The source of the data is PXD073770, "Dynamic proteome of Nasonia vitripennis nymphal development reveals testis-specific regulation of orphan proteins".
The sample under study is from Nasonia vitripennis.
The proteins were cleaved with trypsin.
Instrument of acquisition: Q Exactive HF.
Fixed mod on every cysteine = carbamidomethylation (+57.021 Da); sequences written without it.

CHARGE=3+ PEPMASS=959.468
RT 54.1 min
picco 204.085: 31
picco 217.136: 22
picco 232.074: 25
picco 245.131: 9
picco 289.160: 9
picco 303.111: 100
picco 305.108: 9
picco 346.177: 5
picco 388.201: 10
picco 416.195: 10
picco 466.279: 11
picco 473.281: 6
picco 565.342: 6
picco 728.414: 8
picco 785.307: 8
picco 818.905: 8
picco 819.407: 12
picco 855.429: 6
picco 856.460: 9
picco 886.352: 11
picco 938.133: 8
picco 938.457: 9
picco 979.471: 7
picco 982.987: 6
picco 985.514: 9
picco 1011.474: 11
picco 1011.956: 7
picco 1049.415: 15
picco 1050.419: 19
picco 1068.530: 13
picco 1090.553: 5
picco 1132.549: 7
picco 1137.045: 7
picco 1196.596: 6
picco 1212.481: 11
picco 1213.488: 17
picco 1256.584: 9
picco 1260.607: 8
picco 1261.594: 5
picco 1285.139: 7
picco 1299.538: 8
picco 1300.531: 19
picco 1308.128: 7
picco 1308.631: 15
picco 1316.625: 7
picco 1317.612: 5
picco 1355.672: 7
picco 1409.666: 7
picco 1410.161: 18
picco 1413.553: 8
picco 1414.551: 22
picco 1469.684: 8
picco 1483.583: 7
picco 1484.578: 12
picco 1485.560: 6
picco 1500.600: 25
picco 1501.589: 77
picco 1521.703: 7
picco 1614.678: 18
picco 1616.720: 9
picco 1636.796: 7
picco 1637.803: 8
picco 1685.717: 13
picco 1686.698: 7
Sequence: MLTASTHLGTENVNFQM(+15.99)EQYVYKR (confidence 0.90)
Modified residues: oxidation on M17 | Theoretical neutral mass: 2875.3633 Da | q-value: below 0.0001 | Protein: Small ribosomal subunit protein uS2 (100116902, A0A7M7H7K0) | Position in protein: 18-41
Ion assignments: 217.136 is a2, 245.131 is b2, 346.177 is b3, 466.279 is y3, 565.342 is y4, 728.414 is y5, 855.429 is b8, 856.460 is y6, 938.133 is precursor-CH4SO^3, 979.471 is y16-CH4SO^2, 985.514 is y7, 1011.474 is y16^2, 1132.549 is y8, 1196.596 is y9-CH4SO, 1256.584 is b12, 1260.607 is y9, 1308.128 is y22-NH3^2, 1308.631 is y22-NH3^2+i, 1316.625 is y22^2, 1355.672 is b13, 1469.684 is b14, 1521.703 is y11